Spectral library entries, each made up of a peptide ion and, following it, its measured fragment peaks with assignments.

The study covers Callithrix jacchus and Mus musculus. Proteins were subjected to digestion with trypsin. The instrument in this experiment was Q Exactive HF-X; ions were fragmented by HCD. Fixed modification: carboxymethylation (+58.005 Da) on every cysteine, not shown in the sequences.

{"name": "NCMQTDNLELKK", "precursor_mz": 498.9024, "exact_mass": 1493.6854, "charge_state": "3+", "mz_array": [104.053, 110.071, 120.081, 127.087, 129.102, 130.086, 134.027, 136.076, 147.113, 149.074, 152.056, 175.119, 186.123, 201.123, 214.489, 217.064, 231.043, 235.107, 242.185, 247.112, 248.069, 260.106, 263.100, 265.068, 275.207, 276.064, 388.291, 517.334, 527.288, 535.795, 536.289, 617.369, 618.372, 624.337, 630.416, 732.417, 733.417, 744.463, 859.484, 960.536], "intensity_array": [52, 16, 60, 13, 100, 26, 38, 27, 53, 15, 55, 26, 32, 17, 14, 12, 21, 85, 15, 21, 60, 17, 16, 14, 23, 27, 26, 34, 12, 13, 25, 25, 38, 15, 12, 15, 22, 13, 12, 27], "assignment": ["Imm-M", "", "", "", "y1-H2O", "y1-NH3", "", "", "y1", "", "", "", "", "", "", "", "", "", "", "", "a2", "", "", "", "y2", "b2", "y3", "y4", "", "y9-H2O++", "y9-NH3++", "", "", "", "y5", "", "", "y6", "y7", "y8"]}
Confidence: 0.99